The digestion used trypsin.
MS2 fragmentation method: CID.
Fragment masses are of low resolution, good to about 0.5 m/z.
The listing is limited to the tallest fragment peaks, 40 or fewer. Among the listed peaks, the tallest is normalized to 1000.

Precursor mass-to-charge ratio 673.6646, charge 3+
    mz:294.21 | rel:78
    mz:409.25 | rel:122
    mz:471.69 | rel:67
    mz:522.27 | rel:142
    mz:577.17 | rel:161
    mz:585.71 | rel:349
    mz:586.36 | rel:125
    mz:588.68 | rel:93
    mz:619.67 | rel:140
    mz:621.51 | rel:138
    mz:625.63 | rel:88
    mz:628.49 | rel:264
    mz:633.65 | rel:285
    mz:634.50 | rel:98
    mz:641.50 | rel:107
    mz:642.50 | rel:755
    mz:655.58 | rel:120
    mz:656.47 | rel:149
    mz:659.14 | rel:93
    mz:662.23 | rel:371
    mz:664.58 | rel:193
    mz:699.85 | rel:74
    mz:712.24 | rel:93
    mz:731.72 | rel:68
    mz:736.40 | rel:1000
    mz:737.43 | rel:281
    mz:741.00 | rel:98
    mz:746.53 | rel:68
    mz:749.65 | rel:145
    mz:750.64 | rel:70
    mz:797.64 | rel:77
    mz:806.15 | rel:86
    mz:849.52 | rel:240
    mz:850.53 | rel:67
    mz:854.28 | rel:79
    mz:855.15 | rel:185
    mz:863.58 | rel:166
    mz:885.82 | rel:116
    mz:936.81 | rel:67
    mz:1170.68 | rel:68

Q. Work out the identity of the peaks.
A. y2 (294.21); y3 (409.25); y4 (522.27); y5 (621.51); y6 (736.40); y7 (849.52); y13²⁺ (746.53); b5 (641.50); b6 (712.24); b8²⁺ (471.69); b10 (1170.68); b10²⁺ (585.71); b11²⁺ (642.50); b12²⁺ (699.85); b13²⁺ (749.65); b14²⁺ (806.15); b15²⁺ (863.58); b16²⁺ (936.81); y6 isotope (737.43); y7 isotope (850.53)

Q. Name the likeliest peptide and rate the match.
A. NYHLLADDNNIDVLDFK
Certainty: confident
Close rivals: -

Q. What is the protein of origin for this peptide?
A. Pyridine nucleotide-disulfide oxidoreductase (NWMN_0557, A0A0H3KB76), residues 82 to 98.

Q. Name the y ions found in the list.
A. y2, y3, y4, y5, y6, y7 and y13.